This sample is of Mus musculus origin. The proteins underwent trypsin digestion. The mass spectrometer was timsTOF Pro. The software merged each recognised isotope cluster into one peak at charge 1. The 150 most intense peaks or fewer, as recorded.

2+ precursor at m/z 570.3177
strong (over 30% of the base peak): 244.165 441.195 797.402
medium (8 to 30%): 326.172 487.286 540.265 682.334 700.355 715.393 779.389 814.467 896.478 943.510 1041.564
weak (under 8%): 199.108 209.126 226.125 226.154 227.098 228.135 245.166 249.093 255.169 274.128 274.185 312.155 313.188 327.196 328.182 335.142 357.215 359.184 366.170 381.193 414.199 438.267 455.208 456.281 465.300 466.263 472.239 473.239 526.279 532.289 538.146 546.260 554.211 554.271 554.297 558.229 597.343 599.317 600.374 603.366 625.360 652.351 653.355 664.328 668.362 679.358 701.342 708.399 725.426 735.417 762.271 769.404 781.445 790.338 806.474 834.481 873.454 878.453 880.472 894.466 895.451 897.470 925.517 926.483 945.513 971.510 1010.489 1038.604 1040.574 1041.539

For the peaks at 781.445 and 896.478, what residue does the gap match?
Gap 115.033: aspartate (D), residue mass 115.027.

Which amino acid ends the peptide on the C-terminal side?
Lysine, i.e. K.

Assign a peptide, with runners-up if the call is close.
VPEVDIKDPK
P(correct): 0.99
Alternatives: n/a

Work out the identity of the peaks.
244.17 y2; 487.29 y4; 600.37 y5; 715.39 y6; 814.47 y7; 943.51 y8; 1040.57 y9; 326.17 b3; 540.27 b5; 653.36 b6; 781.45 b7; 896.48 b8; 226.15 y2-18; 926.48 y8-17; 878.45 b8-18; 357.22 internal DIK; 441.20 internal PEVD; 456.28 internal VDIK; 472.24 internal DIKD; 245.17 y2 isotope

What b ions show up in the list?
b3, b5, b6, b7 and b8.

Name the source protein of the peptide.
AHNAK nucleoprotein (Ahnak, E9Q616), residues 3558 to 3567.